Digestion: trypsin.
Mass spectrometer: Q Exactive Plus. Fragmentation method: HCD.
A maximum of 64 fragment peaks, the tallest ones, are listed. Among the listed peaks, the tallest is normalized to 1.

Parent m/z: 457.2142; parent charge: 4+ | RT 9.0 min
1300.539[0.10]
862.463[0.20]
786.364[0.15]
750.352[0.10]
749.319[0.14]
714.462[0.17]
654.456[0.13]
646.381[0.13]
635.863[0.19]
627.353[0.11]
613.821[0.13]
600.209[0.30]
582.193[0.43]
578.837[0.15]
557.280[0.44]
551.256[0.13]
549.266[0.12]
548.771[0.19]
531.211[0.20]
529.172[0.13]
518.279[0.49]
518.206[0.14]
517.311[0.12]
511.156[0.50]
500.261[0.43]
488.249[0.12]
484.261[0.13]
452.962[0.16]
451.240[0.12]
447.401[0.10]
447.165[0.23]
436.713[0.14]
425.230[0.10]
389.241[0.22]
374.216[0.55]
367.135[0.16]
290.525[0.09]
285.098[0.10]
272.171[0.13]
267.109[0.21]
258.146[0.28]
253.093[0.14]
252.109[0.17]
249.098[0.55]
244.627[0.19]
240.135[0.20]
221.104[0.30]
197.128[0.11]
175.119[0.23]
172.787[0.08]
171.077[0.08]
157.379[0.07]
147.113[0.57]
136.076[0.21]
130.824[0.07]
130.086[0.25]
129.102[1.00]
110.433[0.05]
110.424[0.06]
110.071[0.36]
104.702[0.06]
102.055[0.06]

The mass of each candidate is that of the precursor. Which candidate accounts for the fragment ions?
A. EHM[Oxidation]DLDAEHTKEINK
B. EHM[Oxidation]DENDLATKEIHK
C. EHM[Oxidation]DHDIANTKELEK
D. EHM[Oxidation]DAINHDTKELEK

D, sequence EHM[Oxidation]DAINHDTKELEK. Count the b and y ions that match: 3 for A, 4 for B, 7 for C and 12 for D.

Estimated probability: 0.99
Annotated peaks:
102.06: a1
110.07: imm H
129.10: y1-H2O
130.09: y1-NH3
147.11: y1
249.10: b2-H2O
252.11: int NH
253.09: int HD
258.15: y2-H2O
267.11: b2
367.14: int NHD
374.22: y6++
389.24: y3
452.96: prec-NH3++++
500.26: y8++
511.16: b4-H2O
518.28: y4
529.17: b4
531.21: b9-H2O++
548.77: y9-NH3++
557.28: y9++
582.19: b5-H2O
600.21: b5
613.82: y10++
646.38: y5
862.46: y7